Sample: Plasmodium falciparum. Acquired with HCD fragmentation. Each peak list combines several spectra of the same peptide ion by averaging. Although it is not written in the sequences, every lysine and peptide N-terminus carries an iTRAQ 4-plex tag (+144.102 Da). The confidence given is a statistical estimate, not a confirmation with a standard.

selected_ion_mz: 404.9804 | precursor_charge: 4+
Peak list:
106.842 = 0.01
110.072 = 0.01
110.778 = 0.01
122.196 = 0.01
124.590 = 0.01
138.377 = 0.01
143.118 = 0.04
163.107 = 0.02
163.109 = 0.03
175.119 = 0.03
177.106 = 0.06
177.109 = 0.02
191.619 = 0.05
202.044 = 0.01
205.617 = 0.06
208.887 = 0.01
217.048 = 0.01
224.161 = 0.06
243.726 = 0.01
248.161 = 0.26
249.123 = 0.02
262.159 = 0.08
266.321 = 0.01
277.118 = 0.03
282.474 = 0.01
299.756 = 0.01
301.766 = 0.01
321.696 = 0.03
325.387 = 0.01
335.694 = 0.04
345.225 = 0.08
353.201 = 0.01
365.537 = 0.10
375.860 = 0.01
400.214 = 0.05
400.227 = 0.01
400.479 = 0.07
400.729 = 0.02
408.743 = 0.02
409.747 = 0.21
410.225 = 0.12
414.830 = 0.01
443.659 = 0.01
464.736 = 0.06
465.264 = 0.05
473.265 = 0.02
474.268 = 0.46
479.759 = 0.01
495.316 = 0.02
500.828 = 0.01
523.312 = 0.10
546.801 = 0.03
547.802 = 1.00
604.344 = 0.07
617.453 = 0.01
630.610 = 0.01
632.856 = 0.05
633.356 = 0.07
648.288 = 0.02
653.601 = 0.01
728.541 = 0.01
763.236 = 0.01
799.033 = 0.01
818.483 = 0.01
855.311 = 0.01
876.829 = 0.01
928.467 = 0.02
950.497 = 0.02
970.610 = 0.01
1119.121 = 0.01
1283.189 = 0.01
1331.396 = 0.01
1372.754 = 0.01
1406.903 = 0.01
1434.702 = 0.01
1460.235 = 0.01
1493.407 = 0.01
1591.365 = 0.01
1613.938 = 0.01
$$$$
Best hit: AHGLFEEIEKR, very high
Modified residues: only the fixed ones | Order not shown by the fragments: A1-H2, I8-E9
Peak assignments: 175.119 y1, 224.161 y2^2+, 345.225 y4^2+, 818.483 y5, 409.747 y5^2+, 474.268 y6^2+, 547.802 y7^2+, 365.537 y7^3+, 604.344 y8^2+, 632.856 y9^2+, 177.106 b2^2+, 410.225 b3, 205.617 b3^2+, 523.312 b4, 262.159 b4^2+, 335.694 b5^2+, 400.214 b6^2+, 928.467 b7, 464.736 b7^2+, 465.264 y6-H2O^2+, 495.316 a4, 400.479 precursor-H2O^4+, 249.123 int(FE-CO), 277.118 int(FE), 110.072 imm. H, 400.729 precursor-H2O^4+ 13C, 633.356 y9^2+ 13C